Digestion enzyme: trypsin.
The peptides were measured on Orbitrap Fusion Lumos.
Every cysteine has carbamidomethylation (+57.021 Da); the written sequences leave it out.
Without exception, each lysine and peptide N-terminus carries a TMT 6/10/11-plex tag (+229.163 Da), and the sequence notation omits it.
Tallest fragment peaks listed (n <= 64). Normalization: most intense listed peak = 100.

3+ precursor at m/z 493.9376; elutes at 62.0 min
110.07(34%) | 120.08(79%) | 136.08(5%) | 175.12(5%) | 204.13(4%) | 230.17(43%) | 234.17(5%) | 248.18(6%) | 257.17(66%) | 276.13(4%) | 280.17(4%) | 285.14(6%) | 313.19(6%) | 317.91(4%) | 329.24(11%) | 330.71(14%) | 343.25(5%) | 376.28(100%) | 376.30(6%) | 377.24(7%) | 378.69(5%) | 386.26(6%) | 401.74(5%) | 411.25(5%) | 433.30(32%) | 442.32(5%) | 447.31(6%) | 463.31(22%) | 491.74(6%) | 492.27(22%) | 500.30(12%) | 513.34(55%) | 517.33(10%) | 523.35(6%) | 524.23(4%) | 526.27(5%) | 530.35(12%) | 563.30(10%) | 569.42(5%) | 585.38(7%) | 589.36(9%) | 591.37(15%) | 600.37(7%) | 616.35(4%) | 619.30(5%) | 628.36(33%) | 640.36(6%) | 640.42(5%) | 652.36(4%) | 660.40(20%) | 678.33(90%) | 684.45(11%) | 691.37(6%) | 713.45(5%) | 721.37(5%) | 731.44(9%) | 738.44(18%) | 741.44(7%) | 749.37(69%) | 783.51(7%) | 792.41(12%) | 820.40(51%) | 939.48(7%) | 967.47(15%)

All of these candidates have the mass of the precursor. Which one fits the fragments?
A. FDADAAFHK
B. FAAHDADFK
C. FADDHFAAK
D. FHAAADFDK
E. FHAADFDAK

The answer is FDADAAFHK, option A.

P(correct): 99%
What each peak is: imm H = 110.07, imm F = 120.08, tag ion = 230.17, y_2++ = 257.17, int. FH = 285.14, y_3++ = 330.71, y_1+ = 376.28, b_1+ = 377.24, y_5++ = 401.74, b_2+ = 492.27, y_2+ = 513.34, b_3+ = 563.30, y_3+ = 660.40, b_4+ = 678.33, a_5+ = 721.37, y_4+ = 731.44, b_5+ = 749.37, a_6+ = 792.41, b_6+ = 820.40, a_7+ = 939.48, b_7+ = 967.47